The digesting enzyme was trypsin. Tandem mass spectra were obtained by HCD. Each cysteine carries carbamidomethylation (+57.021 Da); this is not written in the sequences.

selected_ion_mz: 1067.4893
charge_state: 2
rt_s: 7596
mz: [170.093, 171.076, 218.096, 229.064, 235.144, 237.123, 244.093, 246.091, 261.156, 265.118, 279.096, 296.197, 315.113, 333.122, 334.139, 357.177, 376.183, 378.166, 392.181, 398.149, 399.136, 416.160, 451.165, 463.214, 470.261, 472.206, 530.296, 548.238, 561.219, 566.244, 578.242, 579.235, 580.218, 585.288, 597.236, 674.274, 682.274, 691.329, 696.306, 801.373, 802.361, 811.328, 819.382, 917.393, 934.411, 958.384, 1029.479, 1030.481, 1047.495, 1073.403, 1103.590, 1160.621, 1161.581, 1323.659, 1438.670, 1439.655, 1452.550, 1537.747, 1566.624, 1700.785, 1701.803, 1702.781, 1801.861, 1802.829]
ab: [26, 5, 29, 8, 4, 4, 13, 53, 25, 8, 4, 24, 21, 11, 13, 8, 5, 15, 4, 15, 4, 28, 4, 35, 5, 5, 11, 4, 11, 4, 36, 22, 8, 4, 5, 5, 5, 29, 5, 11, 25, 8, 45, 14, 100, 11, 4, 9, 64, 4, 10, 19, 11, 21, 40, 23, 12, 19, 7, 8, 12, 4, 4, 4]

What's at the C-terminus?
K = lysine.

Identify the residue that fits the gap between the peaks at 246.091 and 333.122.
Subtraction gives 87.031, which matches the residue mass of serine (S) (87.032).

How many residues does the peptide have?
It contains 18 residues.

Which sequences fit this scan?
NMSTYVDYIIN[Deamidated]QIDSDNK, secure, 99%

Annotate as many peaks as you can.
934.411 = y8, 1047.495 = y9, 246.091 = b2, 819.382 = y7, 1438.670 = y12, 578.242 = y5, 463.214 = y4, 691.329 = y6, 218.096 = a2, 416.160 = b4-18, 261.156 = y2, 802.361 = y7-17, 1323.659 = y11, 315.113 = b3-18, 1537.747 = y13, 378.166 = YVD internal, 917.393 = y8-17, 244.093 = N[Deamidated]Q internal, 801.373 = y7-18, 333.122 = b3, 561.219 = y5-17, 1030.481 = y9-17, 811.328 = b7, 229.064 = b2-17, 1700.785 = y14, 357.177 = IN[Deamidated]Q internal, 265.118 = TY internal, 696.306 = b6, 376.183 = y3, 470.261 = IIN[Deamidated]Q internal, 597.236 = b5, 472.206 = N[Deamidated]QID internal, 1801.861 = y15, 392.181 = DYI internal, 1029.479 = y9-18, 237.123 = TY-28 internal, 279.096 = DY internal

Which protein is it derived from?
Outer membrane porin F (ompF, P02931, Escherichia coli), residues 328 to 345.

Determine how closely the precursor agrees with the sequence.
Theoretical m/z = 1067.4859, thus error = +3.2 ppm.

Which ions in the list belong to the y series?
y2, y3, y4, y5, y6, y7, y8, y9, y11, y12, y13, y14 and y15.